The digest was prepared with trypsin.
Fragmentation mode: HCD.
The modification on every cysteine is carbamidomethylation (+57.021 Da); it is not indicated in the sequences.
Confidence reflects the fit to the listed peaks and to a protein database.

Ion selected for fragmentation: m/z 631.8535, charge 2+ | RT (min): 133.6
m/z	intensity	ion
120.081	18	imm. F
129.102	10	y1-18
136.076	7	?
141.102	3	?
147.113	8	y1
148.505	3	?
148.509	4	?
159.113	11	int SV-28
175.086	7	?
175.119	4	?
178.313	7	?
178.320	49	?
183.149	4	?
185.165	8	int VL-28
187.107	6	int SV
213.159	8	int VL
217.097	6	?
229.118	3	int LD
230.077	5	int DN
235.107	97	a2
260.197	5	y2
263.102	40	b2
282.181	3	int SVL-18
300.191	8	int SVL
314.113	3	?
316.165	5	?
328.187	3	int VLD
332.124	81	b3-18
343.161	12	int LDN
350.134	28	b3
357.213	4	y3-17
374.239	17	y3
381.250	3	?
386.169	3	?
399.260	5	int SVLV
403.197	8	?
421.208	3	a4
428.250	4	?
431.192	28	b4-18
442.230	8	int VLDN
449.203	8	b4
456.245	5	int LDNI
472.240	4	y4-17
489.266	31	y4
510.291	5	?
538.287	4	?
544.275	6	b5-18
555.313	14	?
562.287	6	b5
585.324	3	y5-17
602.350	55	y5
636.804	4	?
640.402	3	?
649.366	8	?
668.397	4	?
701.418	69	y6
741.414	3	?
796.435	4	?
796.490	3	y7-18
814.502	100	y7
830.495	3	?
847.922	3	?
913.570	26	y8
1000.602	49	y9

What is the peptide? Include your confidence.
DFSVLVLDNIK [0.99]

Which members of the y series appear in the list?
y1, y2, y3, y4, y5, y6, y7, y8 and y9.

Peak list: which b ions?
b2, b3, b4 and b5.

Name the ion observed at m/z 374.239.
The peak at m/z 374.239 is assigned to y3, which represents the last 3 residues (NIK), charge 1+.

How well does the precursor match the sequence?
The error is +0.5 ppm relative to the theoretical m/z of 631.8532.